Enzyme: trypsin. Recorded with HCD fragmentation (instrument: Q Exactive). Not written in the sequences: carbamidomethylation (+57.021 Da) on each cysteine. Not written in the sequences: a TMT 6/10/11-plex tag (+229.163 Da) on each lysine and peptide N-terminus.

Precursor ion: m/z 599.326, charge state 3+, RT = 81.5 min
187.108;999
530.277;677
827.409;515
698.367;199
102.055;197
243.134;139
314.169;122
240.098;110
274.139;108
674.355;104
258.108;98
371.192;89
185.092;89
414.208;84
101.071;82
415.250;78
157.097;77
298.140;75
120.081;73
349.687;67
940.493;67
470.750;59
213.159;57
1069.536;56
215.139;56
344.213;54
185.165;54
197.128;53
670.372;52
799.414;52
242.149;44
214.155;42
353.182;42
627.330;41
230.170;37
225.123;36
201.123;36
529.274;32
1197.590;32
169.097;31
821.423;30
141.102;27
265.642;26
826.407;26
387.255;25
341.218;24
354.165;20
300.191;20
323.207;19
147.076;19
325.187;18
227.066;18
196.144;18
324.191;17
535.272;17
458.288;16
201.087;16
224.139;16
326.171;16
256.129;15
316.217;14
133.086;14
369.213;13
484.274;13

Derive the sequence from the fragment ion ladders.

Converting the precursor at m/z 599.326 (3+) to neutral mass gives 1794.956 Da.

The b ladder begins at 1.007 (a proton) and is read from the N-terminus:
b1 344.213: +343.206 = N with the terminal +229.16
b2 415.250: +71.037 = A
b3 530.277: +115.027 = D
b4 627.330: +97.053 = P
b5 698.367: +71.037 = A
b6 827.409: +129.042 = E
b7 940.493: +113.084 = L/I
b8 1069.536: +129.043 = E
b9 1197.590: +128.054 = Q
Whole peptide (MH+, less water) minus the last b ion: 580.36 = an unread stretch

These steps get as far as NADPAELEQ<gap 580.36>, leaving the gaps open. Read L as L or I.

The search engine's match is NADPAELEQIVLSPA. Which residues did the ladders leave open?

IVLSPA weighs 580.358, for the gap of 580.36.
The whole peptide comes to 1794.957 Da, against 1794.956 measured.

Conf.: 99%
Peak assignments: 101.071 is immonium Q, 102.055 is immonium E, 157.097 is SP-CO internal, 169.097 is y2-H2O, 185.092 is SP internal, 185.165 is IV-CO internal, 187.108 is y2, 201.087 is AE internal, 201.123 is LS internal, 213.159 is IV internal, 214.155 is QI-CO internal, 215.139 is EL-CO internal, 225.123 is EL-H2O internal, 230.170 is intact tag, 240.098 is EQ-H2O internal, 242.149 is QI internal, 243.134 is EL internal, 256.129 is y3-H2O, 258.108 is EQ internal, 274.139 is y3, 298.140 is PAE internal, 300.191 is VLS internal, 314.169 is AEL internal, 316.217 is a1, 341.218 is QIV internal, 344.213 is b1, 353.182 is LEQ-H2O internal, 369.213 is y4-H2O, 371.192 is LEQ internal, 387.255 is a2, 415.250 is b2, 484.274 is LEQI internal, 530.277 is b3, 627.330 is b4, 670.372 is a5, 698.367 is b5, 799.414 is a6, 827.409 is b6, 940.493 is b7, 1069.536 is b8, 1197.590 is b9